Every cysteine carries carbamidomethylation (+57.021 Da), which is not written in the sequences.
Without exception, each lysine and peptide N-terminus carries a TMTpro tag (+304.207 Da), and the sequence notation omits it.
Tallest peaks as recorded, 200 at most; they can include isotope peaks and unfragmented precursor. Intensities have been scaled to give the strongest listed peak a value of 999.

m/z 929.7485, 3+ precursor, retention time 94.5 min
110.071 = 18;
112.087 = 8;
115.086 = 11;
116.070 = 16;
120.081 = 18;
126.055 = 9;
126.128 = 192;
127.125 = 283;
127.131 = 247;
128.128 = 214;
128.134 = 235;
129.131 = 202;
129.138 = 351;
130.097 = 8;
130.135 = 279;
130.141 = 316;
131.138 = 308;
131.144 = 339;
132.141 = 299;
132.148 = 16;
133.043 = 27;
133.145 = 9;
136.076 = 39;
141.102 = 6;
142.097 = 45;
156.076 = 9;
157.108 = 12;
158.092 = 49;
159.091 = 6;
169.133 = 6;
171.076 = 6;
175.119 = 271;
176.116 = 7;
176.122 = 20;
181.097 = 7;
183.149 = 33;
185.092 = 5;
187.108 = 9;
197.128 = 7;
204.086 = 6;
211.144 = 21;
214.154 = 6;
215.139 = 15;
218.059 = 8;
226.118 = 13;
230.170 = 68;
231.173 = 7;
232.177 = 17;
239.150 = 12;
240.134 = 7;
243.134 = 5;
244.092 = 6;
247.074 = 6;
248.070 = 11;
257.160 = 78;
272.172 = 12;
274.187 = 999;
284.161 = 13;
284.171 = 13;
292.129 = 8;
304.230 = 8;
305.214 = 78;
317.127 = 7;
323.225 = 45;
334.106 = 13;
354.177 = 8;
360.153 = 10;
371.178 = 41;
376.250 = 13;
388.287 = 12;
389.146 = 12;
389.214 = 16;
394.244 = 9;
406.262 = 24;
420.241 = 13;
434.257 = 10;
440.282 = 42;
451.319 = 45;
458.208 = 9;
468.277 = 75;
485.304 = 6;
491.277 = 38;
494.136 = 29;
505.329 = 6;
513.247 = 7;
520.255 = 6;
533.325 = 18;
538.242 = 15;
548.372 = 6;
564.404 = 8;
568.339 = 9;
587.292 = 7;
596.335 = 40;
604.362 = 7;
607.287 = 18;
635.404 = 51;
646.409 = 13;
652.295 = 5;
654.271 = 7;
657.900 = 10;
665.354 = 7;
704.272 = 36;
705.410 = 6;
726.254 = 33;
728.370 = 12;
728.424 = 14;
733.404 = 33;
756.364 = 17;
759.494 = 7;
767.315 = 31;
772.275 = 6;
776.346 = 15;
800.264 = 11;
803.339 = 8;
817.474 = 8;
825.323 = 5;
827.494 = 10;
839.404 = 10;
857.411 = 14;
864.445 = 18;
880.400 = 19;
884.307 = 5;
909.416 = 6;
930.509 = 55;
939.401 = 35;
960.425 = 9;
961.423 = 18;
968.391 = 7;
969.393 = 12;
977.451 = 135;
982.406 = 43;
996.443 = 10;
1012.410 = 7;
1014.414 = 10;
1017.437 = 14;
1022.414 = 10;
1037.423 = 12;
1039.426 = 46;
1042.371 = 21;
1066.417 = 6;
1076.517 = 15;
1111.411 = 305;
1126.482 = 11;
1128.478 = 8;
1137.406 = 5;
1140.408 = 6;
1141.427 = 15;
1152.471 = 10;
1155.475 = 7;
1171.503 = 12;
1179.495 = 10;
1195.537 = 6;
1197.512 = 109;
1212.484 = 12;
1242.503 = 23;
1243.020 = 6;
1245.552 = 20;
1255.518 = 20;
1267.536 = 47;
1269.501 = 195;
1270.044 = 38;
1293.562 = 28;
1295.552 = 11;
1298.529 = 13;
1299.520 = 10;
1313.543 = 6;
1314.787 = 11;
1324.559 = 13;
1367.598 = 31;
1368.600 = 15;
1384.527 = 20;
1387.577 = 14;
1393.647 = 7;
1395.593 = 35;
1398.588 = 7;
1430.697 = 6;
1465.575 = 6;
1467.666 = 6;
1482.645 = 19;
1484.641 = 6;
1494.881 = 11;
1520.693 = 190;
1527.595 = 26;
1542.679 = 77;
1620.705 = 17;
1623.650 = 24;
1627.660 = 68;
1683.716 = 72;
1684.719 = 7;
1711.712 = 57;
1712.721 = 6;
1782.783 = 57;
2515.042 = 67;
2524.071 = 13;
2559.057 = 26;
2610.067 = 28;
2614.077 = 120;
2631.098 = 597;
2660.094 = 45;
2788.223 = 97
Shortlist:
1. YQCTCLDGAVGCVPLCSMDVR and a sodium ion in place of a proton (+21.982 Da), position not fixed by the fragments	90%
Protein match: CCN family member 2 (Ccn2, P29268) | Position in protein: 121-141 | Observed mass: 2786.224 Da
Ion assignments:
* 175.119 = y1 +R
* 274.187 = y2 +V
* 389.214 = y3 +D
* 520.255 = y4 +M
* 607.287 = y5 +S
* 767.315 = y6 +C
* 880.400 = y7 +L
* 977.451 = y8 +P
* 1076.517 = y9 +V
* 1293.562 = y11 +GC
* 1520.693 = y14 +GAV
* 468.277 = b1 +Y
* 596.335 = b2 +Q
* 756.364 = b3 +C
* 857.411 = b4 +T
* 1017.437 = b5 +C
* 1267.536 = b7 +LD[+21.9819]
* 1324.559 = b8 +G
* 1395.593 = b9 +A
* 1711.712 = b12 +VGC
* 157.108 = y1-H2O
* 158.092 = y1-NH3
* 257.160 = y2-NH3
* 960.425 = y8-NH3
* 839.404 = b4-H2O
* 440.282 = a1
* 568.339 = a2
* 728.370 = a3
* 1367.598 = a9
* 1683.716 = a12
* 169.133 = int VP-CO
* 183.149 = int PL-CO
* 197.128 = int VP
* 211.144 = int PL
* 218.059 = int GC
* 247.074 = int MD
* 248.070 = int CS
* 317.127 = int VGC
* 334.106 = int SMD
* 458.208 = int PLCS
* 494.136 = int CSMD
* 704.272 = int PLCSMD
* 112.087 = imm R-NH3
* 133.043 = imm C(cam)
* 136.076 = imm Y
* 305.214 = tag ion
* 126.128 = reporter
* 127.125 = reporter
* 127.131 = reporter
* 128.128 = reporter
* 128.134 = reporter
* 129.131 = reporter
* 129.138 = reporter
* 130.135 = reporter
* 130.141 = reporter
* 131.138 = reporter
* 131.144 = reporter
* 132.141 = reporter
* 132.148 = reporter
* 133.145 = reporter
* 176.122 = y1 13C
* 1368.600 = a9 13C
* 1684.719 = a12 13C
* 1712.721 = b12 13C

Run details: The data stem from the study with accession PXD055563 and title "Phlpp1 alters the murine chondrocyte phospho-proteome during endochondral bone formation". The sample under study is from Mus musculus. Recorded for this sample: material: chondrocytes; extract: total protein (unenriched); fraction: 01. Protease: trypsin. Spectra from Orbitrap Fusion Lumos.